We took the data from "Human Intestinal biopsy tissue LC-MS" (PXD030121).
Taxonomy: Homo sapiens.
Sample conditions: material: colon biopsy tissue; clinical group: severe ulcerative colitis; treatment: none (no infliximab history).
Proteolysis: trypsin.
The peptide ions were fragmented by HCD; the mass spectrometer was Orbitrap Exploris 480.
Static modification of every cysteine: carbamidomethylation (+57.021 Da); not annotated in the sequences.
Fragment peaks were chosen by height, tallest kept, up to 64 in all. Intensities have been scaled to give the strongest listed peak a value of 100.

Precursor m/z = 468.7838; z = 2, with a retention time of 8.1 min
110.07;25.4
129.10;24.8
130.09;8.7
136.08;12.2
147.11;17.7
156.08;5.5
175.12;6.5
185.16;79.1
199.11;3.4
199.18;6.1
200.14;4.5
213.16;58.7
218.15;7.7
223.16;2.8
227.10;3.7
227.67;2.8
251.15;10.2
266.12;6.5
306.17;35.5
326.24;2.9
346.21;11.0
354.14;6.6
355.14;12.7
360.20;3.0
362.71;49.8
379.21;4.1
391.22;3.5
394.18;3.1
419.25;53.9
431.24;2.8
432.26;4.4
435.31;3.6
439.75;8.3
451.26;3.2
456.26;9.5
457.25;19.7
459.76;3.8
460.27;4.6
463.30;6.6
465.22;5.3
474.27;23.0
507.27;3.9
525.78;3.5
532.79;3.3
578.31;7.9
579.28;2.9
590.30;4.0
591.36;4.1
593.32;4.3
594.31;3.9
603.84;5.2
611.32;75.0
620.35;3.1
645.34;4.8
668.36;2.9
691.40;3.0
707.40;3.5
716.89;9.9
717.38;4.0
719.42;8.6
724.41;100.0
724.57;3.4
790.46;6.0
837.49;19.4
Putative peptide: VLLHQQAK
Confidence: 0.99
Modifications: none
Mass error: -2.3 ppm
From protein: Lactotransferrin (LTF, P02788)
Protein's organism: Homo sapiens
Peptide ends: one end was not made by the enzyme
Ion assignments:
110.07;25.4 imm. H
129.10;24.8 y1-H2O
130.09;8.7 y1-NH3
136.08;12.2 unknown
147.11;17.7 y1
156.08;5.5 unknown
175.12;6.5 unknown
185.16;79.1 a2
199.11;3.4 unknown
199.18;6.1 unknown
200.14;4.5 y2-H2O
213.16;58.7 b2
218.15;7.7 y2
223.16;2.8 LH-CO internal
227.10;3.7 unknown
227.67;2.8 unknown
251.15;10.2 LH internal
266.12;6.5 HQ internal
306.17;35.5 y5(2+)
326.24;2.9 b3
346.21;11.0 y3
354.14;6.6 unknown
355.14;12.7 unknown
360.20;3.0 unknown
362.71;49.8 y6(2+)
379.21;4.1 LHQ internal
391.22;3.5 unknown
394.18;3.1 HQQ internal
419.25;53.9 y7(2+)
431.24;2.8 unknown
432.26;4.4 unknown
435.31;3.6 a4
439.75;8.3 unknown
451.26;3.2 unknown
456.26;9.5 y4-H2O
457.25;19.7 unknown
459.76;3.8 unknown
460.27;4.6 parent-NH3(2+)
463.30;6.6 b4
465.22;5.3 HQQA internal
474.27;23.0 y4
507.27;3.9 LHQQ internal
525.78;3.5 unknown
532.79;3.3 unknown
578.31;7.9 unknown
579.28;2.9 unknown
590.30;4.0 unknown
591.36;4.1 b5
593.32;4.3 unknown
594.31;3.9 unknown
603.84;5.2 unknown
611.32;75.0 y5
620.35;3.1 unknown
645.34;4.8 unknown
668.36;2.9 unknown
691.40;3.0 unknown
707.40;3.5 unknown
716.89;9.9 unknown
717.38;4.0 unknown
719.42;8.6 b6
724.41;100.0 y6
724.57;3.4 unknown
790.46;6.0 unknown
837.49;19.4 y7